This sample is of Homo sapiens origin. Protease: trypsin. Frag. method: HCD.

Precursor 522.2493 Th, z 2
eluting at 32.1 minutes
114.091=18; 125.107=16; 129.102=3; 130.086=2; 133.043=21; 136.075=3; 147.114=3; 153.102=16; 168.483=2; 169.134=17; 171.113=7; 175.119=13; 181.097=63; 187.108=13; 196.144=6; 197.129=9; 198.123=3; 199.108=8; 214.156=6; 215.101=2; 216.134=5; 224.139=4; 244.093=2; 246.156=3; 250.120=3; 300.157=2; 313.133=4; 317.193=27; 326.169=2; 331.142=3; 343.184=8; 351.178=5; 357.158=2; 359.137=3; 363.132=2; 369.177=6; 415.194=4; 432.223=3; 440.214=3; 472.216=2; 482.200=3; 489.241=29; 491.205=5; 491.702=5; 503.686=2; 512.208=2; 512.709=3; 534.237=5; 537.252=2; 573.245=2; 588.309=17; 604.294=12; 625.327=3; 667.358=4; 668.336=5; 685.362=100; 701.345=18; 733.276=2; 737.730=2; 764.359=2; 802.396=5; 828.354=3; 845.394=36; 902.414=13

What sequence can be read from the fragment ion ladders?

The precursor is at m/z 522.2493, its charge is 2+, and its neutral mass is 1042.484 Da.

Reading the y ions from the C-terminus, with water plus a proton (19.018) as the start:
y1 175.119: +156.101 = R
y2 246.156: +71.037 = A
y3 317.193: +71.037 = A
y4 432.223: +115.030 = D
y5 489.241: +57.018 = G
y6 588.309: +99.068 = V
y7 685.362: +97.053 = P
y8 845.394: +160.032 = C(+57.02)
y9 902.414: +57.020 = G
From the end of the y ladder to the whole peptide (MH+): 141.08 = V with the terminal +42.01

b ladder, starting at 1.007 for a proton, read from the N-terminus:
b2 199.108: +198.101 = a gap that may be P + T (this step gives no order)
b3 359.137: +160.029 = C(+57.02)

The matched sequence, (+42.01)-VGC(+57.02)PVGDAAR, has a theoretical mass of 1042.487 Da.

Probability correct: 0.99
Identified fragments: 114.091: a1, 133.043: C(cam) immonium, 169.134: PV-CO internal, 171.113: a2, 175.119: y1, 181.097: b2-H2O, 197.129: PV internal, 199.108: b2, 244.093: GDA internal, 246.156: y2, 317.193: y3, 331.142: a3, 343.184: y7²⁺, 357.158: C(+57.02)PV internal, 359.137: b3, 369.177: PVGD internal, 415.194: y4-NH3, 432.223: y4, 440.214: PVGDA internal, 472.216: y5-NH3, 489.241: y5, 537.252: b5-H2O, 588.309: y6, 667.358: y7-H2O, 668.336: y7-NH3, 685.362: y7, 845.394: y8, 902.414: y9